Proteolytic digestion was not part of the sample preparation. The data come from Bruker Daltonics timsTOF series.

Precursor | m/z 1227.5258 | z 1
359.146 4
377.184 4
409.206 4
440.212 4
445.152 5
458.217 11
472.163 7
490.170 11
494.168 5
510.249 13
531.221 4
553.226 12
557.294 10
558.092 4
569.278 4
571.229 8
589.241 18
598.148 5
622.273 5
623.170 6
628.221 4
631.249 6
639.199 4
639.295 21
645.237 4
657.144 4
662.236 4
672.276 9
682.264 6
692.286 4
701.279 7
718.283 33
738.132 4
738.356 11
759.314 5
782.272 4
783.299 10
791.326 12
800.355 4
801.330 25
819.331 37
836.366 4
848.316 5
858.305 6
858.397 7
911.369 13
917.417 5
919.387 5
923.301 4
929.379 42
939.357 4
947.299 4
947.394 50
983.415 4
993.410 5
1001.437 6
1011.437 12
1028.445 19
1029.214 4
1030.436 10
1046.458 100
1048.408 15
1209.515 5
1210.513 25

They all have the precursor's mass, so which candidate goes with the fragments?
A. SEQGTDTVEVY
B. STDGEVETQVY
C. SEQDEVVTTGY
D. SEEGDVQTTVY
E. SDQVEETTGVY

STDGEVETQVY, labeled B. Counting the matched b and y ions gives 3 for A, 10 for B, 2 for C, 3 for D and 2 for E.

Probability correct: 0.99
Assigned peaks: [(1046.458, "b10"), (947.394, "b9"), (929.379, "b9-H2O"), (819.331, "b8"), (718.283, "b7"), (801.330, "b8-H2O"), (1210.513, "parent-NH3"), (639.295, "y5"), (1028.445, "b10-H2O"), (589.241, "b6"), (510.249, "y4"), (791.326, "a8"), (458.217, "internal VETQ"), (738.356, "y6"), (490.170, "b5"), (571.229, "b6-H2O"), (472.163, "b5-H2O"), (1209.515, "parent-H2O"), (919.387, "a9"), (622.273, "y5-NH3"), (409.206, "y3")]